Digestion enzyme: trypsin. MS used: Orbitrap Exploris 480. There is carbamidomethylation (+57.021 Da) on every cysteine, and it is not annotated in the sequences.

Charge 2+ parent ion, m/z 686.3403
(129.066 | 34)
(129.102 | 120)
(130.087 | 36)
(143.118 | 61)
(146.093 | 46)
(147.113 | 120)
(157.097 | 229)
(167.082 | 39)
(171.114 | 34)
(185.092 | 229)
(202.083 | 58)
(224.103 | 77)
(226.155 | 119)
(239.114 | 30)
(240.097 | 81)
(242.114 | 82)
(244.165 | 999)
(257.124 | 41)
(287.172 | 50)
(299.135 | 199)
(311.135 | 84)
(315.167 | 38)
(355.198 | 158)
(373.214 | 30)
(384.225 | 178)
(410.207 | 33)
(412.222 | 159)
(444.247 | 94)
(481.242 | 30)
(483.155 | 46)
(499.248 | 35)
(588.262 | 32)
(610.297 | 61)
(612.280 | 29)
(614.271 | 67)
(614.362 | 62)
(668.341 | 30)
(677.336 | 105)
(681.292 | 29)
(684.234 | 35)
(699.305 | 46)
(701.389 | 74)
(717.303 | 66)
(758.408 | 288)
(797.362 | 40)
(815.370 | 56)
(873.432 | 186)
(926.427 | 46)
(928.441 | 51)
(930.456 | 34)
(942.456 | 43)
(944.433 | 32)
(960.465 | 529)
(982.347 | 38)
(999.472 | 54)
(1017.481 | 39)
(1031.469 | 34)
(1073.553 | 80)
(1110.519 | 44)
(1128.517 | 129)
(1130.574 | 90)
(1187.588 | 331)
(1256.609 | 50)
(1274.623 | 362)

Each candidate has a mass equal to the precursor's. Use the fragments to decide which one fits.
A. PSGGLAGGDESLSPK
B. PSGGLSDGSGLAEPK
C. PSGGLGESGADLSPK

Result: B, PSGGLSDGSGLAEPK. Match counts for b and y ions: 12 for A, 22 for B and 12 for C.

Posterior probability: 99%
Peaks accounted for:
244.165 → y2
960.465 → y10
1274.623 → y14
1187.588 → y13
758.408 → y8
185.092 → b2
157.097 → a2
299.135 → b4
873.432 → y9
384.225 → a5
412.222 → b5
355.198 → y3-H2O
1128.517 → b13
147.113 → y1
129.102 → y1-H2O
226.155 → y2-H2O
677.336 → prec-H2O 2+
444.247 → y4
1130.574 → y12
242.114 → b3
1073.553 → y11
224.103 → b3-H2O
701.389 → y7
614.271 → b7
614.362 → y6
143.118 → int GL-CO
202.083 → int SGG
999.472 → b12
928.441 → b11
1256.609 → y14-H2O
1110.519 → b13-H2O
942.456 → y10-H2O
167.082 → b2-H2O
315.167 → int SGGL
130.087 → y1-NH3
499.248 → b6
171.114 → int GL
373.214 → y3
481.242 → b6-H2O